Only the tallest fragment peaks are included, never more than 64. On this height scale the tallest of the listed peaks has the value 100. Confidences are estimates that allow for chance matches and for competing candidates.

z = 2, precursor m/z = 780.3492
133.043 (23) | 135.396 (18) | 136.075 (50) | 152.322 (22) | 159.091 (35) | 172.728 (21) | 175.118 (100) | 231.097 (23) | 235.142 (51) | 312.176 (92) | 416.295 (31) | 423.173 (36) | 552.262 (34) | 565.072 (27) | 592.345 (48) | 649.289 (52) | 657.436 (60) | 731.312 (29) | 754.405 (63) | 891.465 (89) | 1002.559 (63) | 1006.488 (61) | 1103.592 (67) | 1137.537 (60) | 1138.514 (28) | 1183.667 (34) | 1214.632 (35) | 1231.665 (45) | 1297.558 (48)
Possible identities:
* VYC(+57.02)MDHTYTTIR (prob. 0.99)
Modifications: carbamidomethylation on C3
Molecular formula: C67H102N18O21S2
Monoisotopic mass: 1558.6908 Da
Backbone bonds with an ion: 6 of 11
Protein: Rap guanine nucleotide exchange factor 4 (RAPGEF4, Q8WZA2)
Protein positions: 674-685
Organism: Homo sapiens
Order not shown by the fragments: V1-Y2, T7-I11
Assigned peaks: 175.118 = y1, 754.405 = y6, 891.465 = y7, 1006.488 = y8, 1137.537 = y9, 1297.558 = y10, 649.289 = y10²⁺, 423.173 = b3, 235.142 = a2, 133.043 = immonium C(cam), 136.075 = immonium Y
Likely also present: ETVQTTEDQILKR, 2+, precursor 780.91. Ions: 231.097 = b2, 416.295 = y3, 657.436 = y5, 1002.559 = y8, 1231.665 = y10

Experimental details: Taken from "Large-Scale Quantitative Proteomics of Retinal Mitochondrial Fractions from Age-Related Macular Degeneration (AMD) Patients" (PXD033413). The material is from Homo sapiens. Sample conditions: material: retinal pigment epithelium, organelle-enriched fraction; clinical group: early AMD (Minnesota Grading System stage 2). Proteolysis was carried out with trypsin. MS instrument: Orbitrap Fusion Lumos.